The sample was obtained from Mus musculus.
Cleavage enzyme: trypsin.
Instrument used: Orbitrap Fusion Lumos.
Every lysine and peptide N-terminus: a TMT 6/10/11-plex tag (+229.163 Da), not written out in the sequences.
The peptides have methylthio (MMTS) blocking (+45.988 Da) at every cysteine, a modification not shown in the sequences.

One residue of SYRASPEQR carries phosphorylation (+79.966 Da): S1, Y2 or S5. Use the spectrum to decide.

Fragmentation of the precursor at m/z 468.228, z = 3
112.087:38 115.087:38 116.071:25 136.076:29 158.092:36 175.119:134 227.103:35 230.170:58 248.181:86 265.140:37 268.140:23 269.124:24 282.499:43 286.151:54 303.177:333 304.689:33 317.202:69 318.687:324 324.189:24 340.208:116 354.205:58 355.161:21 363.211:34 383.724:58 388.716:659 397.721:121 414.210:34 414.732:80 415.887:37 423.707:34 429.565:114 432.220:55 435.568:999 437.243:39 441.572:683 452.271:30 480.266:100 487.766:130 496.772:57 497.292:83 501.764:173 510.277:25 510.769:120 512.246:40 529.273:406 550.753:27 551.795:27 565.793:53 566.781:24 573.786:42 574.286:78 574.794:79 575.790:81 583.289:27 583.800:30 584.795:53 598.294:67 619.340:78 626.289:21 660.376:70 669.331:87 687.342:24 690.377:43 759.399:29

Compatible with b3^2 at 318.687, b4^2 at 354.205 and b2 at 480.266: S5. Not compatible: Y2. S5, not S1, is consistent with b1 at 317.202, b3^2 at 318.687 and b2 at 480.266. The modification resides on S5; written in full, SYRAS[Phospho]PEQR.

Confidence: 0.99
What each peak is: 435.568: prec-98^3; 388.716: b5-98^2; 529.273: y4; 303.177: y2; 318.687: b3^2; 501.764: b7-98^2; 175.119: y1; 480.266: b2; 669.331: y6-98; 619.340: b3-17; 317.202: b1; 598.294: y5-98; 354.205: b4^2; 230.170: tag ion; 432.220: y3; 286.151: y2-17; 565.793: b8-98^2; 690.377: b4-17; 512.246: y4-17; 437.243: b6-98^2; 112.087: Imm-R-17; 265.140: y4^2; 158.092: y1-17; 227.103: int PE; 414.210: y3-18; 452.271: a2; 136.076: Imm-Y; 550.753: b7^2; 355.161: int PEQ